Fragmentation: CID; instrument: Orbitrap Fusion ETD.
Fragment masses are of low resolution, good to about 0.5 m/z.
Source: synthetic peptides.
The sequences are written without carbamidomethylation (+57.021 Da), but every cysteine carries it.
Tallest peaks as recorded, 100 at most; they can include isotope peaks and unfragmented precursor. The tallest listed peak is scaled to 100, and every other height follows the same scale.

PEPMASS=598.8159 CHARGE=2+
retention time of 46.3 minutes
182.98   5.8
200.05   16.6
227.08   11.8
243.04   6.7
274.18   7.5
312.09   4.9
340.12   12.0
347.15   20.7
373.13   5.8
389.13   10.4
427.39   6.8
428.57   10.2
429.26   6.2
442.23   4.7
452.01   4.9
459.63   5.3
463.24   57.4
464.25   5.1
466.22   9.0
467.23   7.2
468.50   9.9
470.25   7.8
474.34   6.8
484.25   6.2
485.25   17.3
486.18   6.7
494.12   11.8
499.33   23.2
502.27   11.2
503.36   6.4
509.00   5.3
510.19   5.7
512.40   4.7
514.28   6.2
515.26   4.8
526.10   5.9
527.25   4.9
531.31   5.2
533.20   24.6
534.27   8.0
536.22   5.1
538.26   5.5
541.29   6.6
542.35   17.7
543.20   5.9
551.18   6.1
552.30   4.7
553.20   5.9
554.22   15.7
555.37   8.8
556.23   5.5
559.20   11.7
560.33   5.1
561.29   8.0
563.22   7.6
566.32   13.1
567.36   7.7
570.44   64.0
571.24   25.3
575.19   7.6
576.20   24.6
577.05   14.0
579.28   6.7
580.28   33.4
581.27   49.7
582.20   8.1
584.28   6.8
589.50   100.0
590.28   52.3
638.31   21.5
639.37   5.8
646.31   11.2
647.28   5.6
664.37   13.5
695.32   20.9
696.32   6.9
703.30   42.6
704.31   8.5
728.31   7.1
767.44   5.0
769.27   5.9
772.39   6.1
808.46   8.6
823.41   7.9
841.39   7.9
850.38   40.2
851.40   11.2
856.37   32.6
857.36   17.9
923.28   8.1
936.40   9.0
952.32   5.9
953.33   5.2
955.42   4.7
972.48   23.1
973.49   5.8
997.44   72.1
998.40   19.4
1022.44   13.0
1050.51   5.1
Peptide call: AQFFGLCVVR
Certainty: 99%
Alternatives: none close
PTMs: only the fixed ones; Monoisotopic mass: 1195.6172 Da; Mass error: +0.0 ppm; Bonds covered: 9 of 9; Observed mass: 1195.617 Da
Explained peaks:
* 182.98 = b2-NH3
* 200.05 = b2
* 274.18 = y2
* 347.15 = b3
* 373.13 = y3
* 466.22 = a4
* 494.12 = b4
* 499.33 = y8 2+
* 533.20 = y4
* 534.27 = y4 iso1
* 551.18 = b5
* 563.22 = y9 2+
* 589.50 = p-H2O 2+
* 646.31 = y5
* 664.37 = b6
* 703.30 = y6
* 704.31 = y6 iso1
* 850.38 = y7
* 851.40 = y7 iso1
* 923.28 = b8
* 997.44 = y8
* 998.40 = y8 iso1
* 1022.44 = b9